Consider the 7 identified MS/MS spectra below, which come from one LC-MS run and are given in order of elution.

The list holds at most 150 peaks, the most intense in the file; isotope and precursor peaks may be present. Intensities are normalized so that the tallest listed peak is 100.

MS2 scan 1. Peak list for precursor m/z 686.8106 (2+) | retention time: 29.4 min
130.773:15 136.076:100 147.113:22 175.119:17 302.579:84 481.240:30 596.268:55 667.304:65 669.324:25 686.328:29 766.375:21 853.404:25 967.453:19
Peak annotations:
147.113: y(1)+
481.240: y(4)+
596.268: y(5)+
667.304: y(6)+
766.375: y(7)+
853.404: y(8)+
967.453: y(9)+
136.076: imm(Y)
Candidate sequences:
1. YGGGANSVADGYNK 99%
Calculated mass: 1371.6055 Da
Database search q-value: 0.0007
Taxon: Cajanus cajan

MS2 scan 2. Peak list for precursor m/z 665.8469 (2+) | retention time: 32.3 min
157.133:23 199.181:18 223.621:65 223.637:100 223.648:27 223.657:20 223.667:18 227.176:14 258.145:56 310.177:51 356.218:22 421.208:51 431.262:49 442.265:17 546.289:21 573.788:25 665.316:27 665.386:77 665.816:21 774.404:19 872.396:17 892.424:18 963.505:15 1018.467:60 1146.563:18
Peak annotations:
431.262: y(4)+
546.289: y(5)+
774.404: y(7)+
1018.467: y(9)+
1146.563: y(10)+
573.788: y(10)++
442.265: b(4)+
258.145: y(2)-NH3+
872.396: y(8)-NH3+
157.133: a(2)+
Candidate sequences:
1. AIKEDVEDGVQK 99%
Calculated mass: 1329.6776 Da
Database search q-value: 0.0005
Taxon: Cajanus cajan

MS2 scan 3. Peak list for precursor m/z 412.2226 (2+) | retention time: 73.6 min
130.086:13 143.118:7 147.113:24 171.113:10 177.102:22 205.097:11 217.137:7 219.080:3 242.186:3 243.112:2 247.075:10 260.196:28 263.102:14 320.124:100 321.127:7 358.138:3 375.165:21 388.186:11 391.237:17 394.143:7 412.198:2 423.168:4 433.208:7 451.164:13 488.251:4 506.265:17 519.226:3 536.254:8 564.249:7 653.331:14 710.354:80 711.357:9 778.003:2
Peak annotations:
147.113: y(1)+
260.196: y(2)+
391.237: y(3)+
506.265: y(4)+
653.331: y(5)+
710.354: y(6)+
171.113: b(2)+
433.208: b(4)+
564.249: b(5)+
130.086: y(1)-NH3+
242.186: y(2)-H2O+
488.251: y(4)-H2O+
143.118: a(2)+
536.254: a(5)+
177.102: int GF-CO
205.097: int GF
219.080: int DM-CO
247.075: int DM
263.102: int FD
320.124: int GFD
394.143: int FDM
451.164: int GFDM
321.127: int GFD isotope
711.357: y(6)+ isotope
Candidate sequences:
1. IGFDMLK 99%
Calculated mass: 822.4310 Da
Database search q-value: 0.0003
Taxon: Cajanus cajan

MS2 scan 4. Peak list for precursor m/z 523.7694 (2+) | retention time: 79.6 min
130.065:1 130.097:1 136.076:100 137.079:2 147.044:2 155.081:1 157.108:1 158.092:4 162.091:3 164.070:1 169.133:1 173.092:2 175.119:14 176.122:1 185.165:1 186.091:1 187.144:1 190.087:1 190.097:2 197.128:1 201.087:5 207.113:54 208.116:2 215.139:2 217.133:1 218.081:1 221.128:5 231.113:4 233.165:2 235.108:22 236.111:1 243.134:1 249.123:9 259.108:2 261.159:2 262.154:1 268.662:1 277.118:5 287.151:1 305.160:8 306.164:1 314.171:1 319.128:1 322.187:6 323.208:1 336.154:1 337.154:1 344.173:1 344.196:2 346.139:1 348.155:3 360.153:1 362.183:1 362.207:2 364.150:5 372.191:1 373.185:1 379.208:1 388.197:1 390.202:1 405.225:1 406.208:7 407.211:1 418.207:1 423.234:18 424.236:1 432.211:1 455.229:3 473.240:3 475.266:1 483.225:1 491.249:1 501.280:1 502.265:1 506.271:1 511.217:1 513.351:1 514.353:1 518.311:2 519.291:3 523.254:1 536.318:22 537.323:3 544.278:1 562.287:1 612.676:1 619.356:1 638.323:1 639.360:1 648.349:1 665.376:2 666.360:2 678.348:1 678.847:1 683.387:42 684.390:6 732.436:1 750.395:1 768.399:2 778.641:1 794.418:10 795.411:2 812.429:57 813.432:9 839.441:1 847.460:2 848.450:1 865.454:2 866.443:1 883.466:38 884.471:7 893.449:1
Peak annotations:
175.119: y(1)+
322.187: y(2)+
423.234: y(3)+
536.318: y(4)+
268.662: y(4)++
683.387: y(5)+
812.429: y(6)+
883.466: y(7)+
235.108: b(2)+
364.150: b(3)+
511.217: b(4)+
157.108: y(1)-H2O+
158.092: y(1)-NH3+
305.160: y(2)-NH3+
405.225: y(3)-H2O+
406.208: y(3)-NH3+
518.311: y(4)-H2O+
519.291: y(4)-NH3+
665.376: y(5)-H2O+
666.360: y(5)-NH3+
794.418: y(6)-H2O+
865.454: y(7)-H2O+
866.443: y(7)-NH3+
346.139: b(3)-H2O+
207.113: a(2)+
336.154: a(3)+
483.225: a(4)+
173.092: int AE-CO
187.144: int LT-CO
197.128: int LT-H2O
201.087: int AE
215.139: int LT
221.128: int TF-CO
231.113: int TF-H2O
233.165: int FL-CO
249.123: int TF
259.108: int EF-H2O
261.159: int FL
277.118: int EF
344.196: int FLT-H2O
348.155: int AEF
362.207: int FLT
372.191: int EFL-H2O
390.202: int EFL
491.249: int EFLT
136.076: imm(Y)
137.079: imm(Y) isotope
176.122: y(1)+ isotope
208.116: a(2)+ isotope
236.111: b(2)+ isotope
306.164: y(2)-NH3+ isotope
407.211: y(3)-NH3+ isotope
424.236: y(3)+ isotope
537.323: y(4)+ isotope
684.390: y(5)+ isotope
813.432: y(6)+ isotope
884.471: y(7)+ isotope
Candidate sequences:
1. YAEFLTFR 99%
Calculated mass: 1045.5233 Da
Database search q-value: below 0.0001

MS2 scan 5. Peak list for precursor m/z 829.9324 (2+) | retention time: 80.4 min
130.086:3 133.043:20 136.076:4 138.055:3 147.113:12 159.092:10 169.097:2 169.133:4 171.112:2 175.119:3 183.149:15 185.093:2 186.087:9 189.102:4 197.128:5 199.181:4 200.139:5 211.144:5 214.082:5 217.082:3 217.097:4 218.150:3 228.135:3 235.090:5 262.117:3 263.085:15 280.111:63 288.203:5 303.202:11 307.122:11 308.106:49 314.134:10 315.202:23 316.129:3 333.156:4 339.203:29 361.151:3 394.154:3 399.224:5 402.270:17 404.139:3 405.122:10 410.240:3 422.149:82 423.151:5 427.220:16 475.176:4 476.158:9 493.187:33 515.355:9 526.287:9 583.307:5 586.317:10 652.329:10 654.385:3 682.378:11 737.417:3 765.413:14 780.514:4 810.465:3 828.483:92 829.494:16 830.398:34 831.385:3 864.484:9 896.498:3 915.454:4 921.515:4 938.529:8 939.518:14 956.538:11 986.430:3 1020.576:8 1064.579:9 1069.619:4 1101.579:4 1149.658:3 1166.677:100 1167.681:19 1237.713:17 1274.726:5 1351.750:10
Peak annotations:
147.113: y(1)+
303.202: y(3)+
402.270: y(4)+
515.355: y(5)+
956.538: y(9)+
1069.619: y(10)+
1166.677: y(11)+
1237.713: y(12)+
1351.750: y(13)+
308.106: b(2)+
422.149: b(3)+
493.187: b(4)+
130.086: y(1)-NH3+
810.465: y(8)-H2O+
938.529: y(9)-H2O+
939.518: y(9)-NH3+
1149.658: y(11)-NH3+
404.139: b(3)-H2O+
405.122: b(3)-NH3+
475.176: b(4)-H2O+
476.158: b(4)-NH3+
133.043: a(1)+
280.111: a(2)+
394.154: a(3)+
169.097: int AP
183.149: int PL-CO
185.093: int PS
186.087: int NA
211.144: int PL
217.082: int SE
262.117: int FN
314.134: int PSE
333.156: int FNA
339.203: int PLQ
399.224: int EIVG
410.240: int APLQ
427.220: int PSEI
526.287: int PSEIV
583.307: int PSEIVG
652.329: int PLQPSE
423.151: b(3)+ isotope
1167.681: y(11)+ isotope
Candidate sequences:
1. C[Carbamidomethyl]FNAPLQPSEIVGVK 99%
Calculated mass: 1657.8498 Da
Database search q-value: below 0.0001
Taxon: Cajanus cajan

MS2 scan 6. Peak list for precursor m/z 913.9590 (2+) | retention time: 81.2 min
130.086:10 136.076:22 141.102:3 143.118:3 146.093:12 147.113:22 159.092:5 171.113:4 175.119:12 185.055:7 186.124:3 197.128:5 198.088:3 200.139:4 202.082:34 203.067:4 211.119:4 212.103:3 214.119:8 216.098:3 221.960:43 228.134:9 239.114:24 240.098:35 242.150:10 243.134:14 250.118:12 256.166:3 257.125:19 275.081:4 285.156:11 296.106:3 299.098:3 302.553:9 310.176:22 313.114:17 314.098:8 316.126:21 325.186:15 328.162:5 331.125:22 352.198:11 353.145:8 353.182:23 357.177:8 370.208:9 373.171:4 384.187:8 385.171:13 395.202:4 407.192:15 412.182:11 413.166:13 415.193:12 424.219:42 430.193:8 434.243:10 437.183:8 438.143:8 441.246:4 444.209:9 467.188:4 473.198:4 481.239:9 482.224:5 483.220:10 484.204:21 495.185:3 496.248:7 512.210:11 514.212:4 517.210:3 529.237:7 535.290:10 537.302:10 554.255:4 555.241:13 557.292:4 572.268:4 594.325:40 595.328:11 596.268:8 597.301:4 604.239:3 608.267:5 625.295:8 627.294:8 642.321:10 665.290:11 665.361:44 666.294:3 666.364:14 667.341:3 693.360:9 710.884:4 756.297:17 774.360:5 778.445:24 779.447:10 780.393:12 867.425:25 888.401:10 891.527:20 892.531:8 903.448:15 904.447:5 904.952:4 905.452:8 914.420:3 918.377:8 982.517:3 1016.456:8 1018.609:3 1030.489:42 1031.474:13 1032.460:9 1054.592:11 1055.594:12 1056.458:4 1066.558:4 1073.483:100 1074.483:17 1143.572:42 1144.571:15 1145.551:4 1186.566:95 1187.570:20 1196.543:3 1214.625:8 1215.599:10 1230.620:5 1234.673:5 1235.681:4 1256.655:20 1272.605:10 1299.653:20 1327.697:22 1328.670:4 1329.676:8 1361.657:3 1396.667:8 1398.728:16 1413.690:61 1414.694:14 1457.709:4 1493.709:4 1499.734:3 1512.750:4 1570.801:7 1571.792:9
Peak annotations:
147.113: y(1)+
310.176: y(2)+
424.219: y(3)+
537.302: y(4)+
594.325: y(5)+
665.361: y(6)+
778.445: y(7)+
891.527: y(8)+
1054.592: y(9)+
1214.625: y(10)+
1328.670: y(11)+
1457.709: y(12)+
1570.801: y(13)+
257.125: b(2)+
370.208: b(3)+
130.086: y(1)-NH3+
407.192: y(3)-NH3+
239.114: b(2)-H2O+
240.098: b(2)-NH3+
352.198: b(3)-H2O+
353.182: b(3)-NH3+
481.239: b(4)-H2O+
482.224: b(4)-NH3+
596.268: b(5)-NH3+
756.297: b(6)-NH3+
918.377: b(7)-H2O+
1272.605: b(11)-H2O+
1499.734: b(13)-H2O+
905.452: p-NH3++
242.150: int LAG
285.156: int GIN
357.177: int LEN
437.183: int C[Carbamidomethyl]YL
438.143: int NC[Carbamidomethyl]Y
517.210: int LENC[Carbamidomethyl]
136.076: imm(Y)
595.328: y(5)+ isotope
666.364: y(6)+ isotope
779.447: y(7)+ isotope
892.531: y(8)+ isotope
1055.594: y(9)+ isotope
1571.792: y(13)+ isotope
Candidate sequences:
1. QQLENC[Carbamidomethyl]YLLAGINYK 99%
Calculated mass: 1825.9033 Da
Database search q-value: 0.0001
Taxon: Cajanus cajan
Probably co-isolated: SNNVNIIGQNFMTGYR [z=2] - y(1)+ 175.119, b(2)+ 202.082, b(3)+ 316.126, y(3)+ 395.202, b(4)+ 415.193, y(4)+ 496.248, b(5)+ 529.237, y(5)+ 627.294, b(6)+ 642.321, y(6)+ 774.360, y(7)+ 888.401, y(8)+ 1016.456, y(9)+ 1073.483, y(10)+ 1186.566, y(11)+ 1299.653, y(12)+ 1413.690

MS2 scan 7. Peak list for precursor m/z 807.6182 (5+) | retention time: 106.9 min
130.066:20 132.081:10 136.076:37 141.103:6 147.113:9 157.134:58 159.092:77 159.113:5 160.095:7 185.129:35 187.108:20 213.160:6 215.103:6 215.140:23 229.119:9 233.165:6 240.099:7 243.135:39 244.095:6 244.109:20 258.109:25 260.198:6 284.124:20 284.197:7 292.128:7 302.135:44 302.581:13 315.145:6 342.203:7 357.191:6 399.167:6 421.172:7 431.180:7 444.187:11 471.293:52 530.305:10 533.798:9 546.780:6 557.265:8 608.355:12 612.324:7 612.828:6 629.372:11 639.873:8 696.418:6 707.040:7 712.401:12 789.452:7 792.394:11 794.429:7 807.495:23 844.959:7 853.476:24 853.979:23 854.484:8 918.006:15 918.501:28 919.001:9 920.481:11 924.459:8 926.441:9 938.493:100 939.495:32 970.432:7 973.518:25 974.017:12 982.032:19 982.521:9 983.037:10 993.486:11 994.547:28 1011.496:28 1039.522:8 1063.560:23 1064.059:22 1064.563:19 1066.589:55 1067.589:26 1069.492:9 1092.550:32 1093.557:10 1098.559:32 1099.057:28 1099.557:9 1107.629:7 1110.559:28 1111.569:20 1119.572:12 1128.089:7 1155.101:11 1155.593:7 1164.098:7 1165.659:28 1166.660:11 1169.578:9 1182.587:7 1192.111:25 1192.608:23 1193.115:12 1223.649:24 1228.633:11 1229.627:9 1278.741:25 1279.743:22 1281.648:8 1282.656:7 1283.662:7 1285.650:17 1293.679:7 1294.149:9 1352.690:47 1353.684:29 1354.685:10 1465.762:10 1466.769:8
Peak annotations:
147.113: y(1)+
260.198: y(2)+
712.401: y(6)+
938.493: y(8)+
1066.589: y(9)+
533.798: y(9)++
1165.659: y(10)+
1278.741: y(11)+
639.873: y(11)++
696.418: y(12)++
789.452: y(14)++
853.476: y(15)++
918.006: y(16)++
982.032: y(17)++
1063.560: y(18)++
1128.089: y(19)++
1192.111: y(21)++
185.129: b(2)+
284.197: b(3)+
924.459: b(9)+
1011.496: b(10)+
1110.559: b(11)+
1223.649: b(12)+
612.324: b(12)++
1352.690: b(13)+
1465.762: b(14)+
920.481: y(8)-H2O+
844.959: y(15)-NH3++
973.518: y(17)-NH3++
1119.572: y(19)-NH3++
1155.101: y(20)-NH3++
993.486: b(10)-H2O+
1092.550: b(11)-H2O+
546.780: b(11)-H2O++
157.134: a(2)+
159.113: int SV-CO
187.108: int SV
213.160: int IV
215.140: int LE-CO
229.119: int DI
240.099: int QE-H2O
243.135: int LE
244.095: int QD
244.109: int WG
258.109: int QE
292.128: int YQ
315.145: int WGA
342.203: int VLE
357.191: int IWG
421.172: int EYQ
444.187: int WGAE
136.076: imm(Y)
159.092: imm(W)
160.095: imm(W) isotope
612.828: b(12)++ isotope
853.979: y(15)++ isotope
854.484: y(15)++ 2nd isotope
918.501: y(16)++ isotope
919.001: y(16)++ 2nd isotope
939.495: y(8)+ isotope
974.017: y(17)-NH3++ isotope
1064.059: y(18)++ isotope
1064.563: y(18)++ 2nd isotope
1067.589: y(9)+ isotope
1093.557: b(11)-H2O+ isotope
1111.569: b(11)+ isotope
1155.593: y(20)-NH3++ isotope
1166.660: y(10)+ isotope
1192.608: y(21)++ isotope
1193.115: y(21)++ 2nd isotope
1279.743: y(11)+ isotope
1353.684: b(13)+ isotope
1354.685: b(13)+ 2nd isotope
1466.769: b(14)+ isotope
Candidate sequences:
1. AIVVGDHTMSVLEIWGAEYQEQDAILVKPESHDILK 99%
Calculated mass: 4033.0507 Da
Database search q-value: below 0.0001
Taxon: Cajanus cajan

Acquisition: This sample is of Cajanus cajan origin. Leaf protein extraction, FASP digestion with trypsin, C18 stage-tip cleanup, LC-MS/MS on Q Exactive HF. Conditions of this sample: material: leaf. The proteins underwent trypsin digestion. The measurements were made on Q Exactive HF.